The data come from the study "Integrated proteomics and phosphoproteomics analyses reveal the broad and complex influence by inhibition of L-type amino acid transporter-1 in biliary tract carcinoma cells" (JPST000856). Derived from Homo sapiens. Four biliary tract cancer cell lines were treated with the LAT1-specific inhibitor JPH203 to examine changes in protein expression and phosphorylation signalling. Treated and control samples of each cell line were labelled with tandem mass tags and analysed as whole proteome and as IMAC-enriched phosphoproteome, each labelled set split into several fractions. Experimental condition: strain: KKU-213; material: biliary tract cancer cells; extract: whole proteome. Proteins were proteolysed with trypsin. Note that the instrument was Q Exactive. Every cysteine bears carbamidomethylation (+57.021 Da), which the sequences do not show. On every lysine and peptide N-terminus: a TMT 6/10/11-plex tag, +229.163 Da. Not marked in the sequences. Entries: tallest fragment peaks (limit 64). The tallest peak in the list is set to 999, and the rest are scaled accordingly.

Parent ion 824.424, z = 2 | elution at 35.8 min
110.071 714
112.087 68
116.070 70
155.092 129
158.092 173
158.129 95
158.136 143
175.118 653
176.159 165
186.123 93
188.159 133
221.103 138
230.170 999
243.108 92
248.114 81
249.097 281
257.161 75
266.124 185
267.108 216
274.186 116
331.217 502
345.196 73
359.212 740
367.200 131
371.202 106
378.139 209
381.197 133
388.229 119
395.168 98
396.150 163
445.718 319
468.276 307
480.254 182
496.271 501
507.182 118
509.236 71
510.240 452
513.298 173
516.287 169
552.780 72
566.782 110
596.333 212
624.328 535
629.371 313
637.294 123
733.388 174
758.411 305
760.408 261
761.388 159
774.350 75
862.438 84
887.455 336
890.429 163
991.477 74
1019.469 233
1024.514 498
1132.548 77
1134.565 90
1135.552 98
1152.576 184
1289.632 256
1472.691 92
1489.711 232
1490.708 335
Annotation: immonium H = 110.071, immonium R-NH3 = 112.087, y1-NH3 = 158.092, y1 = 175.118, intact tag = 230.170, int(QN) = 243.108, int(HE-H2O) = 249.097, y2-NH3 = 257.161, int(HQ) = 266.124, int(HE) = 267.108, y2 = 274.186, a1 = 331.217, b1 = 359.212, y3-NH3 = 371.202, int(HEE-H2O) = 378.139, y3 = 388.229, int(QHE) = 395.168, int(HEE) = 396.150, b5++ = 445.718, a2 = 468.276, b2 = 496.271, int(HEEI) = 509.236, b6++ = 510.240, y4 = 516.287, b7++ = 566.782, a3 = 596.333, b3 = 624.328, y5 = 629.371, a4 = 733.388, y6 = 758.411, b4 = 761.388, a5 = 862.438, y7 = 887.455, b5 = 890.429, a6 = 991.477, b6 = 1019.469, y8 = 1024.514, b7 = 1132.548, y9-H2O = 1134.565, y9-NH3 = 1135.552, y9 = 1152.576, y10 = 1289.632
Rank 1: EHQHEEIQNVR (0.99)
Mods: only the fixed ones
Explained intensity: 79%
Cleavages seen: 10 of 10
Stretches of unproven order: none